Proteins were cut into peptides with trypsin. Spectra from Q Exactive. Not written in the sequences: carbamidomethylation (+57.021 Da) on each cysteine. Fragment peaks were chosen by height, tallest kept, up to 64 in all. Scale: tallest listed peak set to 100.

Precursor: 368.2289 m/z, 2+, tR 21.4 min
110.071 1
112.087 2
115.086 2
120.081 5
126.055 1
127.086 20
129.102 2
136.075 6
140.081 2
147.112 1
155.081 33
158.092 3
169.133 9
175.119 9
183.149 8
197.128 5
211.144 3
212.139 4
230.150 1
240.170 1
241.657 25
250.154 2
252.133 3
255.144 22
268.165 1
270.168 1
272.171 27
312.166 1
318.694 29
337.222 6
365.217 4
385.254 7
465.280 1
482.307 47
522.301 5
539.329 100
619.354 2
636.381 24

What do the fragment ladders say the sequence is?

The precursor is at m/z 368.2289, its charge is 2+, and its neutral mass is 734.443 Da.

For the y series, read from the C-terminus and start from water plus a proton (19.018):
y1 175.119: +156.101 = R
y2 272.171: +97.052 = P
y3 385.254: +113.083 = L/I
y4 482.307: +97.053 = P
y5 539.329: +57.022 = G
y6 636.381: +97.052 = P
Last y ion to whole peptide (MH+): 99.07 = V

VPGPLPR, calculated mass 734.444 Da, is the peptide that was matched. Caveat: nothing in these steps tells L from I.

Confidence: 99%
Annotated peaks:
ion	m/z
y5+	539.329
y4+	482.307
int. PG	155.081
y6++	318.694
y2+	272.171
y4++	241.657
y6+	636.381
y2-NH3+	255.144
int. PG-CO	127.086
a2+	169.133
y1+	175.119
int. PL-CO	183.149
y3+	385.254
b2+	197.128
y5-NH3+	522.301
int. PGPL	365.217
int. PGP	252.133
int. PL	211.144
y1-NH3+	158.092
R-NH3 immonium	112.087
y6-NH3+	619.354
y4-NH3+	465.280
int. GPL	268.165
y5++	270.168